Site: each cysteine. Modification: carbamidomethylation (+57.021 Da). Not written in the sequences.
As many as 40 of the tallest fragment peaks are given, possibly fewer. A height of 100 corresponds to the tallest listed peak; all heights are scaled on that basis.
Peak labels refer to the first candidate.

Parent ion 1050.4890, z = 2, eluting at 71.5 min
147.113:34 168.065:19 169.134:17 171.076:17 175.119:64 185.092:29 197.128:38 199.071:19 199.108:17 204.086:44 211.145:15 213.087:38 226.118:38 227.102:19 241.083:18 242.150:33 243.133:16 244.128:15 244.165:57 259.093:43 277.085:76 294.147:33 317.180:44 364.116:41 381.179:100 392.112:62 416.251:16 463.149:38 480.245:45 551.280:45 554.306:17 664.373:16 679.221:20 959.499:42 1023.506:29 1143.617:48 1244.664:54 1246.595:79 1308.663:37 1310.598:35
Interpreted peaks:
y1	147.11
b2-H2O	199.07
y2	294.15
y3-CH4SO	317.18
b3	364.12
y3	381.18
int. M(+15.99)ED	392.11
y4-CH4SO	416.25
int. M(+15.99)EDA	463.15
y4	480.25
y5	551.28
y6	664.37
b6	679.22
y9-CH4SO	959.50
y9	1023.51
y11-CH4SO	1143.62
y12-CH4SO	1244.66
y12	1308.66
Best match: SEM(+15.99)EDALTAITEELAVSM(+15.99)K
Probability correct: 99%
Molecular formula: C86H146N20O36S2
Bond coverage: 10 of 18
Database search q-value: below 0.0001
Protein's organism: Felis catus
Observed mass: 2098.963 Da
Order not fixed by the main ion series: S1-M3, E4-A6, T8-I10, T11-E13

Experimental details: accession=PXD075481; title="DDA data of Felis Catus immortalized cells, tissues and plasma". The sample was prepared from Felis catus. Proteins were digested with trypsin. Instrument = Q Exactive HF; fragmentation = HCD.